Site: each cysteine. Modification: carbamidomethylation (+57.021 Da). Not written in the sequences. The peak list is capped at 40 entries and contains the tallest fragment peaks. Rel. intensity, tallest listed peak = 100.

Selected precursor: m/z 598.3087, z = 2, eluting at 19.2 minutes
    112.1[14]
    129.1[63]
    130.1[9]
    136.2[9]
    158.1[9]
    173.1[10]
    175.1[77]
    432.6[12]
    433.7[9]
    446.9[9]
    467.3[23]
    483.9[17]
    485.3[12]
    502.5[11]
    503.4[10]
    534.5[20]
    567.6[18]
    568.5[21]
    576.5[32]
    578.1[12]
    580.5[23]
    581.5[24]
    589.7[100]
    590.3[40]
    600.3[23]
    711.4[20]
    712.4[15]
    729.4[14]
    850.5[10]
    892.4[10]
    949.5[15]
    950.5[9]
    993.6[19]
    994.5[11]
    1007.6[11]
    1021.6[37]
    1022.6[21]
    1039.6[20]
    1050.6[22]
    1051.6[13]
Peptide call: KTVRDEYER
P(correct): 0.99
Also possible: none
Precursor error: +3.0 ppm; Explained intensity: 54%; Bond coverage: 7 of 8; From protein: Kinteoplast poly(A) polymerase complex 1 subunit (Tb11.01.7510, Q381K1); Residues: 142-150; Organism: Trypanosoma brucei; Observed mass: 1194.603 Da
Fragment matches:
    112.1[14] unknown
    129.1[63] unknown
    130.1[9] unknown
    136.2[9] Imm-Y
    158.1[9] y1-NH3
    173.1[10] unknown
    175.1[77] y1
    432.6[12] unknown
    433.7[9] unknown
    446.9[9] b7++
    467.3[23] y3
    483.9[17] y7++
    485.3[12] b4
    502.5[11] unknown
    503.4[10] unknown
    534.5[20] y8++
    567.6[18] unknown
    568.5[21] unknown
    576.5[32] unknown
    578.1[12] unknown
    580.5[23] unknown
    581.5[24] unknown
    589.7[100] precursor-H2O++
    590.3[40] unknown
    600.3[23] b5
    711.4[20] y5
    712.4[15] unknown
    729.4[14] b6
    850.5[10] unknown
    892.4[10] b7
    949.5[15] y7-NH3
    950.5[9] y7-NH3 M+1
    993.6[19] unknown
    994.5[11] unknown
    1007.6[11] unknown
    1021.6[37] b8
    1022.6[21] b8 M+1
    1039.6[20] unknown
    1050.6[22] y8-NH3
    1051.6[13] y8-NH3 M+1

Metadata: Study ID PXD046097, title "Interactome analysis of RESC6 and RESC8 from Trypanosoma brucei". Biological source: Trypanosoma brucei. Sample details: strain: procyclic form 29-13; material: mitochondrial extract; extract: streptavidin pulldown of biotinylated proteins; genotype: RESC6-TurboID, RESC14 RNAi. Digestion was done with trypsin. Fragmentation: HCD; instrument: Orbitrap Fusion Lumos. MS2 resolution: low (0.5 m/z tolerance).